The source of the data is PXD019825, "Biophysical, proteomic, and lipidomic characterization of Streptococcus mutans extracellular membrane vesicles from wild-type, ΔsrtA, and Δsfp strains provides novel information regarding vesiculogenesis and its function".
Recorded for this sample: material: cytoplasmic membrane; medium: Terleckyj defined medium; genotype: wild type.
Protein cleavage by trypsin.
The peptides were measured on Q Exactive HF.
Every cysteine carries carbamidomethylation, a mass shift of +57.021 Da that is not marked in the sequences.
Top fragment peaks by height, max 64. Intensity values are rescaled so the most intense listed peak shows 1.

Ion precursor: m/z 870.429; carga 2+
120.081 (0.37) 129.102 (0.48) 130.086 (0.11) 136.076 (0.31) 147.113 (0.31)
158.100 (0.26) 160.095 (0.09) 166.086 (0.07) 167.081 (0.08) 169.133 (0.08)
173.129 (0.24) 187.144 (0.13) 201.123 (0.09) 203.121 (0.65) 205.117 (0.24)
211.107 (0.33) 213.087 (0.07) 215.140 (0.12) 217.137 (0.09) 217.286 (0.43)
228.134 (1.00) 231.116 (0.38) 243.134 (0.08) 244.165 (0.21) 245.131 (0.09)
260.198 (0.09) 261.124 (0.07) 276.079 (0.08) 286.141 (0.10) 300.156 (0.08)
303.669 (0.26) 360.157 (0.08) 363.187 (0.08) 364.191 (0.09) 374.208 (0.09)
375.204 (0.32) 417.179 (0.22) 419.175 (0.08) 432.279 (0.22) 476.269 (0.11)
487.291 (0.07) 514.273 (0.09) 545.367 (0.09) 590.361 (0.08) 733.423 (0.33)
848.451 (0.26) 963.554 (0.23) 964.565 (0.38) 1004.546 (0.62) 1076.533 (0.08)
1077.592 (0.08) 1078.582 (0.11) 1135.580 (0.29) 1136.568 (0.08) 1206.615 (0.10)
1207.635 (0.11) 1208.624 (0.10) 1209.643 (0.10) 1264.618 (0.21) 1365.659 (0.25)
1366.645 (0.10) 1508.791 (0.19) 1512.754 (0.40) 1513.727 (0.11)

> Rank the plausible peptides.
VQFTEMGVDGMLTAIK [0.90]

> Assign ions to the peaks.
y1 (147.113), y2 (260.198), y4 (432.279), y5 (545.367), y7 (733.423), y8 (848.451), y10 (1004.546), y11 (1135.580), y12 (1264.618), y13 (1365.659), y14 (1512.754), b2 (228.134), b3 (375.204), y1-H2O (129.102), y1-NH3 (130.086), b2-NH3 (211.107), internal LT-CO (187.144), internal LT (215.140), internal ML-CO (217.137), internal ML (245.131), internal EMGV (417.179), imm. F (120.081)

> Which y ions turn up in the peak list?
y1, y2, y4, y5, y7, y8, y10, y11, y12, y13 and y14.